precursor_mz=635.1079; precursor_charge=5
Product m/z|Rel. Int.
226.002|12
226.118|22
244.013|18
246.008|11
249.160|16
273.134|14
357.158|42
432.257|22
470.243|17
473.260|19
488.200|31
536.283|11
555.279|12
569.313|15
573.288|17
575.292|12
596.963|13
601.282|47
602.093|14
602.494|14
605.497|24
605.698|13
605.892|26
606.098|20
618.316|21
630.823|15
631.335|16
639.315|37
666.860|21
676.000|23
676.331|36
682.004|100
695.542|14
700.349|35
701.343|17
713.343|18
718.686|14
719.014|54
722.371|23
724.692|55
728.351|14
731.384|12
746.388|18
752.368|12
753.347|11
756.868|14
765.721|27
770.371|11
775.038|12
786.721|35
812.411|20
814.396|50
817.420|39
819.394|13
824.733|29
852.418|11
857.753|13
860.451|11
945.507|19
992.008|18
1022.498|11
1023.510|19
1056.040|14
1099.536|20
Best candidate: MPQMIVNWQQQQRENWEKAQADKER
Certainty: 98%
Mods: none; Molecular formula: C135H211N43O42S2; Monoisotopic mass: 3170.5138 Da; Mass error: -3.4 ppm; Source protein: Large ribosomal subunit protein mL64 (GADD45GIP1, Q8TAE8); Stretches of unproven order: M1-Q3, Q11-R13, E14-N15, W16-E17, A21-D22, K23-R25
Labelled peaks:
226.118: internal PQ
357.158: b3
432.257: y3
470.243: internal PQMI
473.260: y8^2+
488.200: b4
569.313: internal PQMIV
573.288: a5
601.282: b5
618.316: y5
630.823: y10^2+
639.315: y15^3+
682.004: y16^3+
700.349: b6
724.692: y17^3+
746.388: y6
752.368: y12^2+
786.721: y18^3+
814.396: b7
817.420: y7
824.733: y19^3+
857.753: y20^3+
945.507: y8
1022.498: y16^2+

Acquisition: Species in the dataset: Homo sapiens and Mus musculus. The protease here was trypsin. The mass spectrometer used for acquisition was Q Exactive.